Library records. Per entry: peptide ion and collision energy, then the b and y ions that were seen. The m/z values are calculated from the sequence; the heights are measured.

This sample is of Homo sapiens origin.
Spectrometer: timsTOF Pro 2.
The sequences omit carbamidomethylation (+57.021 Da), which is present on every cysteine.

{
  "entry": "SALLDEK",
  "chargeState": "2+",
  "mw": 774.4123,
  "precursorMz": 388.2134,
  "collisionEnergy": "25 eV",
  "mz": [617.35, 504.27, 391.18, 276.16, 688.39, 629.31, 385.24, 272.16, 500.27],
  "intensity": [1000, 678, 403, 199, 152, 145, 121, 117, 78],
  "annotation": ["y5", "y4", "y3", "y2", "y6", "b6", "b4", "b3", "b5"]
}

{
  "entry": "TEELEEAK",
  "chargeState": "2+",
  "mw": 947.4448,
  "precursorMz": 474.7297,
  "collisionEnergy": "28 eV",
  "mz": [718.36, 847.40, 231.10, 347.19, 589.32, 218.15, 602.27, 476.24, 473.22, 360.14, 731.31],
  "intensity": [1000, 232, 207, 184, 173, 135, 129, 117, 89, 80, 19],
  "annotation": ["y6", "y7", "b2", "y3", "y5", "y2", "b5", "y4", "b4", "b3", "b6"]
}

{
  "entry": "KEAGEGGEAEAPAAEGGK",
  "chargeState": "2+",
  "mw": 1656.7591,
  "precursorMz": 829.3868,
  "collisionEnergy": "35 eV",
  "mz": [829.37, 700.36, 515.25, 532.27, 261.16, 329.18, 629.33, 829.41, 1029.48, 1197.54, 958.41, 900.44, 1029.45, 758.33, 1143.53],
  "intensity": [1000, 776, 713, 713, 702, 681, 649, 606, 575, 575, 500, 426, 426, 266, 255],
  "annotation": ["b9", "y8", "b5", "y6", "y3", "b3", "y7", "y9", "y11", "b13", "b10", "y10", "b11", "b8", "y13"]
}

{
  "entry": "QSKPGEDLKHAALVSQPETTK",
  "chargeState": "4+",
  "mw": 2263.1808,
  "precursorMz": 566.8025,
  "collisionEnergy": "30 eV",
  "mz": [575.30, 688.37, 737.90, 288.16, 248.16, 790.39, 344.19, 631.83, 478.25, 641.34, 349.21, 742.34, 889.46, 703.36, 627.31, 855.42, 983.52],
  "intensity": [1000, 641, 292, 281, 270, 262, 251, 217, 214, 191, 176, 142, 142, 94, 86, 56, 37],
  "annotation": ["y5", "b13^2+", "b14^2+", "y5^2+", "y2", "y7", "b3", "b12^2+", "y4", "y12^2+", "y3", "b7", "y8", "y6", "b6", "b8", "b9"]
}

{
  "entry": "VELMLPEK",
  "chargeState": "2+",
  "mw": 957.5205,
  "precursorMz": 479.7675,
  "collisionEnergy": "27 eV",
  "mz": [730.42, 617.33, 373.21, 859.46, 486.29, 229.12, 683.38, 473.24, 276.16, 342.20, 586.33],
  "intensity": [1000, 755, 470, 364, 276, 185, 145, 93, 86, 52, 50],
  "annotation": ["y6", "y5", "y3", "y7", "y4", "b2", "b6", "b4", "y2", "b3", "b5"]
}

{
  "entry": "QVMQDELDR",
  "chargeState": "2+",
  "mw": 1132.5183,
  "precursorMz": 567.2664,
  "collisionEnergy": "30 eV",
  "mz": [647.30, 906.40, 775.36, 359.17, 290.15, 228.13, 403.23, 731.30, 602.26, 844.39, 532.27, 1005.47],
  "intensity": [1000, 606, 544, 435, 430, 347, 311, 275, 238, 223, 207, 135],
  "annotation": ["y5", "y7", "y6", "b3", "y2", "b2", "y3", "b6", "b5", "b7", "y4", "y8"]
}

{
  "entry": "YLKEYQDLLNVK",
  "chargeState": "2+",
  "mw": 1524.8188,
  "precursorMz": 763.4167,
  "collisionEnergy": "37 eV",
  "mz": [992.54, 246.18, 1121.58, 405.25, 277.15, 586.39, 701.42, 1166.61, 940.44, 473.31, 697.36, 829.48, 1249.68, 360.22, 1053.53, 534.29, 825.41, 1280.65],
  "intensity": [1000, 817, 817, 615, 548, 529, 490, 461, 385, 375, 356, 346, 327, 308, 250, 115, 106, 106],
  "annotation": ["y8", "y2", "y9", "b3", "b2", "y5", "y6", "b9", "b7", "y4", "b5", "y7", "y10", "y3", "b8", "b4", "b6", "b10"]
}

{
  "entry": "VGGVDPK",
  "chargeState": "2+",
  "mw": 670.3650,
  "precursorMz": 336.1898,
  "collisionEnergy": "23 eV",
  "mz": [572.30, 244.17, 515.28, 428.21, 359.19],
  "intensity": [1000, 562, 542, 379, 327],
  "annotation": ["y6", "y2", "y5", "b5", "y3"]
}

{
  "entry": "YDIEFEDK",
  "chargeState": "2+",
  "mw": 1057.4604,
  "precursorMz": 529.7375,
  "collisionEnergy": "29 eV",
  "mz": [667.29, 780.38, 895.40, 538.25, 279.10, 391.18, 262.14, 912.36, 797.34, 521.22, 668.29, 392.18],
  "intensity": [1000, 768, 636, 596, 536, 239, 182, 158, 141, 136, 134, 120],
  "annotation": ["y5", "y6", "y7", "y4", "b2", "y3", "y2", "b7", "b6", "b4", "b5", "b3"]
}

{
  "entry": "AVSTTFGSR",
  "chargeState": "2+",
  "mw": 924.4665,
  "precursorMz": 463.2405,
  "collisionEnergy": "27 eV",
  "mz": [755.37, 466.24, 668.34, 319.17, 258.14, 567.29, 664.33, 854.44],
  "intensity": [1000, 248, 223, 134, 126, 122, 86, 76],
  "annotation": ["y7", "y4", "y6", "y3", "b3", "y5", "b7", "y8"]
}

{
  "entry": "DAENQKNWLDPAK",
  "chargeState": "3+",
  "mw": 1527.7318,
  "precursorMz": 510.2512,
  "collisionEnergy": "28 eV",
  "mz": [671.84, 315.20, 607.32, 430.23, 729.39, 800.35, 543.31, 971.53, 843.44, 493.72, 550.30, 707.36, 316.11, 986.43, 686.31, 656.30, 430.16, 558.22, 1099.59, 1099.52, 486.27],
  "intensity": [1000, 729, 570, 534, 338, 338, 304, 274, 262, 184, 179, 179, 173, 145, 142, 131, 126, 120, 106, 39, 31],
  "annotation": ["y11^2+", "y3", "y10^2+", "y4", "y6", "b7", "y5", "y8", "y7", "b8^2+", "y9^2+", "y12^2+", "b3", "b8", "b6", "b11^2+", "b4", "b5", "y9", "b9", "y8^2+"]
}